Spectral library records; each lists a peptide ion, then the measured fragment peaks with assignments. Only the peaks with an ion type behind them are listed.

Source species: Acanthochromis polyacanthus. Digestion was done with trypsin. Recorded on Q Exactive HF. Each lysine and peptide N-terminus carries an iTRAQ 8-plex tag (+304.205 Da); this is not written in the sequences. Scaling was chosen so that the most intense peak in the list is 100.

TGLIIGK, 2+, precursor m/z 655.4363
305.210 (78) whole tag; 406.257 (21) b1; 451.316 (100) y1; 463.280 (34) b2; 508.338 (65) y2; 548.370 (44) a3; 576.364 (78) b3; 621.422 (55) y3; 689.448 (82) b4; 734.507 (23) y4;
802.533 (31) b5; 859.555 (19) b6; 904.609 (25) y6
Estimated confidence: 99%

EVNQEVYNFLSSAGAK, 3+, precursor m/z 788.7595
102.055 (10) imm E; 136.076 (100) imm Y; 234.123 (12) NF-28 internal; 262.119 (12) NF internal; 278.113 (47) YN internal; 305.209 (17) whole tag; 375.202 (7) NFL internal; 425.182 (13) YNF internal; 434.253 (36) b1; 451.316 (60) y1;
522.353 (24) y2; 533.321 (26) b2; 579.374 (89) y3; 647.363 (18) b3; 650.411 (28) y4; 737.443 (27) y5; 775.424 (19) b4; 824.474 (47) y6; 904.465 (71) b5; 937.562 (13) y7;
1003.534 (78) b6; 1166.593 (19) b7; 1280.637 (27) b8; 1427.703 (7) b9
Estimated confidence: 99%

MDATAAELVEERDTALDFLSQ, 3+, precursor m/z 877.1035
101.071 (6) imm Q; 130.050 (42) y1-17; 147.076 (73) y1; 201.123 (6) LS internal; 216.098 (11) y2-18; 217.082 (30) y2-17; 234.108 (100) y2; 263.103 (10) DF internal; 305.210 (8) whole tag; 329.181 (5) y3-18;
347.193 (6) y3; 376.187 (6) LDF internal; 436.250 (16) b1; 551.277 (34) b2; 622.314 (9) b3; 723.356 (6) b4; 794.400 (9) b5; 865.435 (9) b6; 994.481 (16) b7; 1068.526 (21) b17^2;
1107.567 (5) b8; 1142.065 (5) b18^2; 1142.558 (8) b18^2 isotope
Estimated confidence: 99%

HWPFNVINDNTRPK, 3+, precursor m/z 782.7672
110.072 (71) imm H; 159.091 (22) imm W; 305.210 (42) whole tag; 359.171 (26) PFN internal; 414.274 (40) a1; 442.269 (100) b1; 451.316 (35) y1; 458.239 (14) PFNV internal; 460.284 (15) y5^2; 548.370 (29) y2;
600.357 (27) a2; 628.350 (31) b2; 859.978 (22) y12^2; 919.566 (14) y5; 1148.635 (25) y7; 1261.713 (17) y8; 1718.949 (17) y12
Estimated confidence: 99%